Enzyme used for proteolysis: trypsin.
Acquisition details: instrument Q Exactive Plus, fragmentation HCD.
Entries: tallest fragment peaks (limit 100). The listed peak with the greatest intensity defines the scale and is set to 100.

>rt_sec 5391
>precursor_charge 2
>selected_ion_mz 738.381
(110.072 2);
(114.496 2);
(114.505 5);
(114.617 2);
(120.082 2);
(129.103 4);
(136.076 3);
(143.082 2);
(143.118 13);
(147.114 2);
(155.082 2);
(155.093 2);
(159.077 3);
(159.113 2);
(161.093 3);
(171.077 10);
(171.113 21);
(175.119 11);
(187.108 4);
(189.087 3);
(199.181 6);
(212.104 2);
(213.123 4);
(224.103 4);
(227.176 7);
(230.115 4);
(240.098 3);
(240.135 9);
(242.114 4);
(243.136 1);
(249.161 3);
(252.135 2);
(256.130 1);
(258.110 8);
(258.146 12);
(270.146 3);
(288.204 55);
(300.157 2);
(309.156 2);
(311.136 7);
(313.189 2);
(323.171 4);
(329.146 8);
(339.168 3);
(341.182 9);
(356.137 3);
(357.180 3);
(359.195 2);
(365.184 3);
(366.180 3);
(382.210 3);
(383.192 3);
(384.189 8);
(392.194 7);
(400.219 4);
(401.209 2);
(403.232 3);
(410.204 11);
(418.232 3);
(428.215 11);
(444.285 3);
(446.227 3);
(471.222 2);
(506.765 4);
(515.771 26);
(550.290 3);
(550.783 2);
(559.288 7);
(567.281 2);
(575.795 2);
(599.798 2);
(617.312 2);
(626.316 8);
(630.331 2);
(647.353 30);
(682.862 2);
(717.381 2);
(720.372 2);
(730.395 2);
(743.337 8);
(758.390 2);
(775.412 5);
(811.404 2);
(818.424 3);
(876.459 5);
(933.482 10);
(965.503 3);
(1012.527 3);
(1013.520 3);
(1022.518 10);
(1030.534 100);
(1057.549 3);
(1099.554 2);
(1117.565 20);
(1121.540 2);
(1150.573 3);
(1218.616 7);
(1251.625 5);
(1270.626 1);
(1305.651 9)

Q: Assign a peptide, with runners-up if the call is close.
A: {"VASTSPGTQPFDIR": "99%"}

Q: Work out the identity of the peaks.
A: 120.082: imm(F); 143.118: a2; 155.082: PG internal; 159.077: AS internal; 161.093: ST-28 internal; 171.077: ST-18 internal; 171.113: b2; 175.119: y1; 189.087: ST internal; 212.104: TQ-18 internal; 224.103: SPG-18 internal; 230.115: TQ internal; 240.135: b3-18; 242.114: SPG internal; 256.130: PGT internal; 258.146: b3; 288.204: y2; 341.182: b4-18; 359.195: b4; 384.189: PGTQ internal; 403.232: y3; 418.232: a5; 428.215: b5-18; 446.227: b5; 506.765: y9-18(2+); 515.771: y9(2+); 559.288: y10(2+); 630.331: y5-17; 647.353: y5; 758.390: y6-17; 775.412: y6; 811.404: b9-18; 876.459: y7; 933.482: y8; 1012.527: y9-18; 1030.534: y9; 1099.554: y10-18; 1117.565: y10; 1218.616: y11; 1305.651: y12

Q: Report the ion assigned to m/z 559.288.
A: Assignment for m/z 559.288: y10(2+), i.e. the last 10 residues (SPGTQPFDIR), charge 2+.

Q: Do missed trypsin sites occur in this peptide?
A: Zero.

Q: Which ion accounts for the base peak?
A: The peak at m/z 1030.534 is the ion y9, which here means the last 9 residues (PGTQPFDIR), charge 1+.